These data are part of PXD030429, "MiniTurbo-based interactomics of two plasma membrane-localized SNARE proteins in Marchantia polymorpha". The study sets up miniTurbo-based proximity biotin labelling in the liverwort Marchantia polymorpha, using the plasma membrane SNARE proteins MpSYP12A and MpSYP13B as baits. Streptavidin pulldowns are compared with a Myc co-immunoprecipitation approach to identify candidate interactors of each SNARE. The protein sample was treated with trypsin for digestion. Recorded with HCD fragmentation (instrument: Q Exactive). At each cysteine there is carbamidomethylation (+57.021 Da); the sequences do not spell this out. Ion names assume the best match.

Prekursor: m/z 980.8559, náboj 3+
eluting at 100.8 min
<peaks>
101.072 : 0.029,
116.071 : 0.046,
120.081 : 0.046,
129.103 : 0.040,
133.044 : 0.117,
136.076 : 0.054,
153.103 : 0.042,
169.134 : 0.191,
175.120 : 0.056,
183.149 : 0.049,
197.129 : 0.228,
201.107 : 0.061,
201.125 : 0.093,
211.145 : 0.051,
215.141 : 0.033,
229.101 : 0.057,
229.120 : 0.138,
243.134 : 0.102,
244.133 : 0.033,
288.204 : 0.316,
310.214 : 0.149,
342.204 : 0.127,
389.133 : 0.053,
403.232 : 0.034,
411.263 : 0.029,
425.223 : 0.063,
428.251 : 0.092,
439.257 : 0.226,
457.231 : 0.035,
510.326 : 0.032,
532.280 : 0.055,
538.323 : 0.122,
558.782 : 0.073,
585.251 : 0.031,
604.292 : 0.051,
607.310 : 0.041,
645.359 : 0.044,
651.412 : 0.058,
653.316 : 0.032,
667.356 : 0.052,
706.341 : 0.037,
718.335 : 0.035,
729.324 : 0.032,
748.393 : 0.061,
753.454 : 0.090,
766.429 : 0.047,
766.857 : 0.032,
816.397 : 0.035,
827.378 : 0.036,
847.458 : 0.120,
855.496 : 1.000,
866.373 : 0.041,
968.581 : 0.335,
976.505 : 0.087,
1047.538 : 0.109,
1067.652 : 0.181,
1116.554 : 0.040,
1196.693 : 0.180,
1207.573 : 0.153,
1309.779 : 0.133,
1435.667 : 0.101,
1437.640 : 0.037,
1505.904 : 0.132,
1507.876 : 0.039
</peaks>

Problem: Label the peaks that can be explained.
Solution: 175.120 is y1 +R; 288.204 is y2 +I; 403.232 is y3 +D; 532.280 is y4 +E; 645.359 is y5 +I; 855.496 is y7 +PL; 428.251 is y7++; 968.581 is y8 +L; 1067.652 is y9 +V; 1196.693 is y10 +E; 1309.779 is y11 +L; 1505.904 is y13 +PV; 753.454 is y13++; 229.120 is b2 +DL; 342.204 is b3 +I; 457.231 is b4 +D; 748.393 is b6 +KY; 847.458 is b7 +V; 976.505 is b8 +E; 1047.538 is b9 +A; 1207.573 is b10 +C; 604.292 is b10++; 1435.667 is b12 +PM; 718.335 is b12++; 766.857 is b13++ +P; 816.397 is b14++ +V; 201.125 is a2; 169.134 is int(PV-CO); 183.149 is int(LP-CO); 197.129 is int(PV); 201.107 is int(PM-CO); 211.145 is int(LP); 215.141 is int(LE-CO); 229.101 is int(PM); 243.134 is int(LE); 310.214 is int(PVL); 389.133 is int(CPM); 425.223 is int(PMPV); 439.257 is int(PVLE); 538.323 is int(PVLEV); 651.412 is int(PVLEVL); 667.356 is int(PMPVLE); 133.044 is imm. C(cam); 136.076 is imm. Y

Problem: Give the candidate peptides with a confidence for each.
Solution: DLIDKYVEACPMPVLEVLPLIEDIR
Probability correct: 0.99
Alternatives: none found